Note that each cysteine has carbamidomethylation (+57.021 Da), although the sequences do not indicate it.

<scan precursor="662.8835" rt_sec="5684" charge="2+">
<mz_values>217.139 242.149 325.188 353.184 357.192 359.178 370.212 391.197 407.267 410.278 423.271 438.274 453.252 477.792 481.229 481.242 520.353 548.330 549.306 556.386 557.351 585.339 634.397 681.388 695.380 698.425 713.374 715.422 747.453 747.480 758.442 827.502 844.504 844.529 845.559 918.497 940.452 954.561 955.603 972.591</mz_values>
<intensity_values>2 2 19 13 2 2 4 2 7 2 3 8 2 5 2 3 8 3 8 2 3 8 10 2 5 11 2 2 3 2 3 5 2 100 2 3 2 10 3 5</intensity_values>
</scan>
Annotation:
ion	m/z
y3 +FLK	407.27
y4 +I	520.35
y5 +N	634.40
y6 +L	747.48
y7 +P	844.53
y8 +Q	972.59
b4	353.18
b5 +Q	481.24
y7-NH3	827.50
a4	325.19
internal-LQ	242.15
internal-GALQ	370.21
internal-PLNI	438.27
internal-PLNIF	585.34
internal-PLNIFL	698.43
Peptide call: (-17.03)-QGALQPLNIFLK (0.99)
Chemical formula: C63H101N15O16
Calculated mass: 1323.7551 Da
Error: -2.0 ppm
Share of listed intensity explained: 74%
Order not shown by the fragments: Q1-L4, F10-K12

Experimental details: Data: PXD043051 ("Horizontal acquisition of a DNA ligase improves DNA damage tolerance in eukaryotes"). The sample derives from Adineta vaga. Sample conditions: material: whole animal soluble protein extract. Proteins were cut into peptides with trypsin. Mass spectrometer used: timsTOF Pro.